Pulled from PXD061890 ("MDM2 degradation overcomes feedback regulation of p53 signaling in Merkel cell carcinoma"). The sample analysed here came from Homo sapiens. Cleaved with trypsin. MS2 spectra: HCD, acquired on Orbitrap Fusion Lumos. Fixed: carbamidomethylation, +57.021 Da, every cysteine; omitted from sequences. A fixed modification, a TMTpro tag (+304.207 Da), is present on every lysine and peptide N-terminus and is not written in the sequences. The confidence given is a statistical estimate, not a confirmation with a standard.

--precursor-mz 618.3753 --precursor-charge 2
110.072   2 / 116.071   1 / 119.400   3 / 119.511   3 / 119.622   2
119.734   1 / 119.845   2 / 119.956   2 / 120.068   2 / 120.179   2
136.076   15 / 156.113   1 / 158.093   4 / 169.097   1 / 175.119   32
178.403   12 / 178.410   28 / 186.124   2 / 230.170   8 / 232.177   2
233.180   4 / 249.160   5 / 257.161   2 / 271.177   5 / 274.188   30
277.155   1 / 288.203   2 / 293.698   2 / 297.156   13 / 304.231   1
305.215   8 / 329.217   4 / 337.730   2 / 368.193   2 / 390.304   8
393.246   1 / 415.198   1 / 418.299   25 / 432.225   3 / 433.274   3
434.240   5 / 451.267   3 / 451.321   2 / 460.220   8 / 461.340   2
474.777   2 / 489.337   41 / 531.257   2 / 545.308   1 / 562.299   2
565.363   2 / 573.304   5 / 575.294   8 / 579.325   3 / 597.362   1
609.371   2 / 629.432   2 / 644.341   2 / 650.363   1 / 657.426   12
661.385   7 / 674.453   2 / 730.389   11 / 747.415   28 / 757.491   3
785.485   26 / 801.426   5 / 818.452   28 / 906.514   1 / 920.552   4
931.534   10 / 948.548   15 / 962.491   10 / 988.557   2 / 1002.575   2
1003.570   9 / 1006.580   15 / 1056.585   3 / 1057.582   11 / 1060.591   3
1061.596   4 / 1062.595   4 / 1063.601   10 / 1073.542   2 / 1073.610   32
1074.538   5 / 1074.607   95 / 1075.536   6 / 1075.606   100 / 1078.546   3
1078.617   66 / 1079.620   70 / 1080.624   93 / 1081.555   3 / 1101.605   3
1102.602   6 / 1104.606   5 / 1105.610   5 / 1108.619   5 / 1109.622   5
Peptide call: LAPAQYIR
Probability: 99%
Modified residues: only the fixed ones | Chemical formula: C51[13C]7H95N13[15N]2O14 | Error: +0.2 ppm | From protein: SNW domain-containing protein 1 (SNW1, Q13573) | Protein's organism: Homo sapiens | Observed mass: 1234.736 Da | Order taken from the database: none
Identified fragments:
ion	m/z
b2	489.337
y1	175.119
y7	818.452
y6	747.415
b5	785.485
b1	418.299
b6	948.548
imm Y	136.076
int PAQ	297.156
b4	657.426
y6-NH3	730.389
cleaved tag	305.215
a1	390.304
int PAQY	460.220
y2-NH3	271.177
y3-NH3	434.240
y7-NH3	801.426
int PAQYI	573.304
y1-NH3	158.093
a6	920.552
y4	579.325
a5	757.491
y3	451.267
y2	288.203
int APAQ	368.193
a4	629.432
p-H2O++	609.371
a2	461.340
y4-NH3	562.299
y5	650.363